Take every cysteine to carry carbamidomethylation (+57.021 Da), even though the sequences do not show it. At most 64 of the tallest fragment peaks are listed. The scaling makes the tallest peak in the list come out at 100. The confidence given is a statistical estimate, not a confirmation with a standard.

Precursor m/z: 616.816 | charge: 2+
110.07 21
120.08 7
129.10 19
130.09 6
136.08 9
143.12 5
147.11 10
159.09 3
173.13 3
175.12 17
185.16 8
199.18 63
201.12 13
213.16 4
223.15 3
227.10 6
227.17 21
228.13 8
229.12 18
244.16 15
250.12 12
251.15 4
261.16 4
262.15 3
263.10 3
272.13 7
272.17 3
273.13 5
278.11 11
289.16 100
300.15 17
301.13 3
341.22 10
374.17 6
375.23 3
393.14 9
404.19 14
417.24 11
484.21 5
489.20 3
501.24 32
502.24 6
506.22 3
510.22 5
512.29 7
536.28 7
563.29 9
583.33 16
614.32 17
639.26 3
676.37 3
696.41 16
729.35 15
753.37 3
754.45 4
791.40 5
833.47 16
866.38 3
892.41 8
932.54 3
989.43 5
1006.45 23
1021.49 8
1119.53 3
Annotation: 289.16: y2, 199.18: a2, 501.24: y4, 1006.45: y8, 227.17: b2, 229.12: internal DL, 175.12: y1, 614.32: y5, 729.35: y6, 404.19: y3, 201.12: internal DL-CO, 250.12: internal NY-CO, 278.11: internal NY, 341.22: b3, 136.08: immonium Y, 393.14: internal NYD, 892.41: y7, 228.13: internal IN, 272.13: y2-NH3, 484.21: y4-NH3, 989.43: y8-NH3, 506.22: internal INYD, 1119.53: y9
Assignment: IINYDLPN[+0.9840]NR
How sure: confident
Modifications: deamidation on N8
Calculated mass: 1231.6197 Da
Source protein: Eukaryotic initiation factor 4A-III (EIF4A3, P38919)
Protein positions: 349-358
Neutral mass: 1231.617 Da

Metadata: Sample source (organism): Homo sapiens. The method of fragmentation was HCD.